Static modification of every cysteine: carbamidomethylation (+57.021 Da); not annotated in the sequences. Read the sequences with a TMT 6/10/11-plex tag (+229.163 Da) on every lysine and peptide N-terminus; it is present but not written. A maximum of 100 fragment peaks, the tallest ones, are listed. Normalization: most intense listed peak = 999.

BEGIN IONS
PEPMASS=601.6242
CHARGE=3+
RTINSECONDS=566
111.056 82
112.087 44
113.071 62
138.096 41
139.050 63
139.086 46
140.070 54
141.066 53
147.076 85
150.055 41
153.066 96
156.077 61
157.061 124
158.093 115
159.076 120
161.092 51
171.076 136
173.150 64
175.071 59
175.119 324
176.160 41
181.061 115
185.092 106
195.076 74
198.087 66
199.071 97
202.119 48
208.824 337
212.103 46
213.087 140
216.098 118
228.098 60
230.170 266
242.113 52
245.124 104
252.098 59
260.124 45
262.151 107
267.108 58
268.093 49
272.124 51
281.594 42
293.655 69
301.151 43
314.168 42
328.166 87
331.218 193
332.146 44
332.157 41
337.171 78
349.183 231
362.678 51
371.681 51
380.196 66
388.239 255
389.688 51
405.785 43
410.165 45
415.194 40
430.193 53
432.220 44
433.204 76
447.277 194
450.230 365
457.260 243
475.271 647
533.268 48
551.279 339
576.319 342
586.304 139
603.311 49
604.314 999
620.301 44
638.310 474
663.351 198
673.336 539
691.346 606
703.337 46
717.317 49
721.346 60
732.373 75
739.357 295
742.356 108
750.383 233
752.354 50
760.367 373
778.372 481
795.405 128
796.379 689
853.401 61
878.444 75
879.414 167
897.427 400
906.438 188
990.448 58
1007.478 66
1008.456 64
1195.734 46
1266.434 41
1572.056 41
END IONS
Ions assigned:
| m/z | ion |
|---|---|
| 112.087 | imm(R-17) |
| 141.066 | TG-18 internal |
| 147.076 | SS-28 internal |
| 157.061 | SS-18 internal |
| 158.093 | y1-17 |
| 159.076 | TG internal |
| 175.071 | SS internal |
| 175.119 | y1 |
| 198.087 | SQ-18 internal |
| 216.098 | SQ internal |
| 230.170 | tag ion |
| 242.113 | TGT-18 internal |
| 245.124 | y2-17 |
| 260.124 | TGT internal |
| 262.151 | y2 |
| 331.218 | b1 |
| 332.157 | y3-17 |
| 349.183 | y3 |
| 388.239 | b2 |
| 389.688 | y8-18^2 |
| 432.220 | y4-18 |
| 433.204 | y4-17 |
| 447.277 | a3 |
| 450.230 | y4 |
| 457.260 | b3-18 |
| 475.271 | b3 |
| 533.268 | y5-18 |
| 551.279 | y5 |
| 576.319 | a4 |
| 586.304 | b4-18 |
| 604.314 | b4 |
| 620.301 | y6-18 |
| 638.310 | y6 |
| 663.351 | a5 |
| 673.336 | b5-18 |
| 691.346 | b5 |
| 721.346 | y7-18 |
| 739.357 | y7 |
| 750.383 | a6 |
| 760.367 | b6-18 |
| 778.372 | b6 |
| 796.379 | y8 |
| 878.444 | a7 |
| 879.414 | y9-18 |
| 897.427 | y9 |
| 906.438 | b7 |
| 990.448 | b8-17 |
| 1007.478 | b8 |
| 1008.456 | y10-17 |
Leading candidate: TGSESSQTGTSTTSSR
Reliability: 0.99
Mods: only the fixed ones | Molecular formula: C66[13C]4H120N21[15N]O33 | Calculated mass: 1801.8493 Da | Intensity explained: 76% | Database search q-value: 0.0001 | Taxon: Homo sapiens | Precursor neutral mass: 1801.851 Da | Order not fixed by the main ion series: none

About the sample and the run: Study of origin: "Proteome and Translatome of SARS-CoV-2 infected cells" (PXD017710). Sample organism: Homo sapiens. The sample: run type: fraction series; material: cells; fraction: 1. The digest was prepared with trypsin. Instrument: Q Exactive HF; fragmentation: HCD.